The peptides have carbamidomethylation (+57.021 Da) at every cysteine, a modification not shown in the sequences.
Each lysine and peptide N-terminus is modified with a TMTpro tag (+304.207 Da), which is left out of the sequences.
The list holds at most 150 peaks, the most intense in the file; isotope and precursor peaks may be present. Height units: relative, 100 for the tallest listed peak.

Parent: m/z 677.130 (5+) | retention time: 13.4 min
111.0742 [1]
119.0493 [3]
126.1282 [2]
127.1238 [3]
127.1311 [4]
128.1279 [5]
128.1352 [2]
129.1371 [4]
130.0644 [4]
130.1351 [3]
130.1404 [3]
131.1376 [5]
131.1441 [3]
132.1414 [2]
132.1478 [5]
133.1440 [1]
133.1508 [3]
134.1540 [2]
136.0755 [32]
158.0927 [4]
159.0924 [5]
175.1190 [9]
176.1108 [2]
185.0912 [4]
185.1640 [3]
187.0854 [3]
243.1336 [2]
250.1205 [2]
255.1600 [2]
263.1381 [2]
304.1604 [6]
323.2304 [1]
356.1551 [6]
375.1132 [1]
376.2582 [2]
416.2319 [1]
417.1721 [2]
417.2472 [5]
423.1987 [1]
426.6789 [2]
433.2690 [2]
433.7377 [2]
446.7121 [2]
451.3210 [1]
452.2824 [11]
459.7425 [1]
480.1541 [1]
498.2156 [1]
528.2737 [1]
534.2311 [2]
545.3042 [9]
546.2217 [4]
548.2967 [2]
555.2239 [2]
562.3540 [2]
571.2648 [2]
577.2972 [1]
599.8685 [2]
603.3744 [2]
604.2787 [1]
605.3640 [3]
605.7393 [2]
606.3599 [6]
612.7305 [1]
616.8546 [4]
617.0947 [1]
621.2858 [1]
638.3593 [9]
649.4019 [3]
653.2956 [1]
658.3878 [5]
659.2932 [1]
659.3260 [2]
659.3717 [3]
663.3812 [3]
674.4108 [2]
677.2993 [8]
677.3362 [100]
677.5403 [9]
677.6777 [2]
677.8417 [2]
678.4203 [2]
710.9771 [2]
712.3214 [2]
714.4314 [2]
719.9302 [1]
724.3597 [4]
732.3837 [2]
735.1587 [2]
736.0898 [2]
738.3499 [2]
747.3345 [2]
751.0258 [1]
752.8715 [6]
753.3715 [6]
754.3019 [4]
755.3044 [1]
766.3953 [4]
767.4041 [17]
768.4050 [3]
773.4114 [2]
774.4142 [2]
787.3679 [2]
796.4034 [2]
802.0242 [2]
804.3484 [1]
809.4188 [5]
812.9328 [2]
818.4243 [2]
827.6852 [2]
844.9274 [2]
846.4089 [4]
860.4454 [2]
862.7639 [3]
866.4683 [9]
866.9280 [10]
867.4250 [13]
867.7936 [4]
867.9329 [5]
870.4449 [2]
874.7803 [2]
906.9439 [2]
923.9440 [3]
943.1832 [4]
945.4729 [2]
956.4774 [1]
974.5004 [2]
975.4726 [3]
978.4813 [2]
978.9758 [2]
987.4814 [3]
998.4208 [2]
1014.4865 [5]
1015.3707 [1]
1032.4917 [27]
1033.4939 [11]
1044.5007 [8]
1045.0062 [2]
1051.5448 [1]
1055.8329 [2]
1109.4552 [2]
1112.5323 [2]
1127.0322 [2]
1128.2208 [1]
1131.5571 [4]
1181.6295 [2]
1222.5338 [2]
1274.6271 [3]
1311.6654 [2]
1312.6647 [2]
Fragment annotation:
y1 +R 175.12
y2 +E 304.16
y3 +L 417.25
y4 +Q 545.30
y5 +L 658.39
y6 +D 773.41
y7 +S 860.45
y8 +D 975.47
y9 +G 1032.49
y10 +V 1131.56
b1 +F 452.28
b2 +W 638.36
b3 +E 767.40
b4 +V 866.47
b7 +ISD 1181.63
b9++ +EH 724.36
b10++ +G 752.87
b11++ +I 809.42
b12++ +D 866.93
b15++ +PSG 987.48
b16++ +N 1044.50
y1-NH3 158.09
y4-NH3 528.27
y9-H2O 1014.49
b15-H2O++ 978.48
int(PS) 185.09
int(LE) 243.13
int(YV) 263.14
int(PSGN) 356.16
int(GDSD) 375.11
int(HGID) 423.20
immonium Y 136.08
immonium W 159.09
reporter 126.13
reporter 127.12
reporter 127.13
reporter 128.13
reporter 128.14
reporter 129.14
reporter 130.14
reporter 130.14
reporter 131.14
reporter 131.14
reporter 132.14
reporter 132.15
reporter 133.14
reporter 133.15
reporter 134.15
b10++ M+1 753.37
b3 M+1 768.41
y6 M+1 774.41
b12++ M+1 867.43
b12++ M+2 867.93
b15-H2O++ M+1 978.98
y9 M+1 1033.49
b16++ M+1 1045.01
First choice: FWEVISDEHGIDPSGNYVGDSDLQLER
Conf.: 99%
PTMs: only the fixed ones; Theoretical neutral mass: 3380.6122 Da; Explained intensity: 50%; Backbone bonds with an ion: 21 of 26; Neutral mass: 3380.614 Da

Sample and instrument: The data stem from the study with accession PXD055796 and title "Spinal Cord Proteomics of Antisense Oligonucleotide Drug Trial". The sample is from Homo sapiens. The sample: run type: fraction series; material: spinal cord tissue; extract: high-pH reversed-phase peptide fraction; fraction: 62. The peptides result from digestion with trypsin. For these measurements the instrument was Orbitrap Astral and fragmentation was done by HCD.